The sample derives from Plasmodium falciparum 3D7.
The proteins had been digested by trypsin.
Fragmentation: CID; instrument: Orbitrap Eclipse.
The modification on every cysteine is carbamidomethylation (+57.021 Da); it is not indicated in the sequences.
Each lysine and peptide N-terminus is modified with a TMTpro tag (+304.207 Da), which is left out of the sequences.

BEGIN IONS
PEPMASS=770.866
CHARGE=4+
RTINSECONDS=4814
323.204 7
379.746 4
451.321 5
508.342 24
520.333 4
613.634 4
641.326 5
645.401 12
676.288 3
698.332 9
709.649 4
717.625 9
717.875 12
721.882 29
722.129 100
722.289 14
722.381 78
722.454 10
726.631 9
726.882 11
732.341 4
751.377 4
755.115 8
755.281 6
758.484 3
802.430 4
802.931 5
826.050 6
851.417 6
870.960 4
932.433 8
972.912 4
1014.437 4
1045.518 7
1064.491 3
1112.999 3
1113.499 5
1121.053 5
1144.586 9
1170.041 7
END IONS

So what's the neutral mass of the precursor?
The calculation (m/z − 1.00728) × 4 returns 3079.435 Da.

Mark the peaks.
y1 = 451.321, y2 = 508.342, y3 = 645.401, y3(2+) = 323.204, y4 = 758.484, y4(2+) = 379.746, b3 = 698.332, b5 = 932.433, b6 = 1045.518, b7 = 1144.586, b8(2+) = 641.326, y7-H3PO4(2+) = 520.333, y10-NH3(2+) = 751.377, y12-H3PO4(2+) = 851.417, b16-H3PO4(2+) = 1112.999, b16-H3PO4(2+)+i = 1113.499

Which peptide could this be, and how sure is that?
DYDAYLVHS[Phospho]NEHDT[Phospho]VVLHGK
Posterior probability: 99%

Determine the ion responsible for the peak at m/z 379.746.
The m/z 379.746 peak is y4(2+), meaning the last 4 residues (LHGK), charge 2+.

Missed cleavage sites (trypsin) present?
Missed cleavages: none.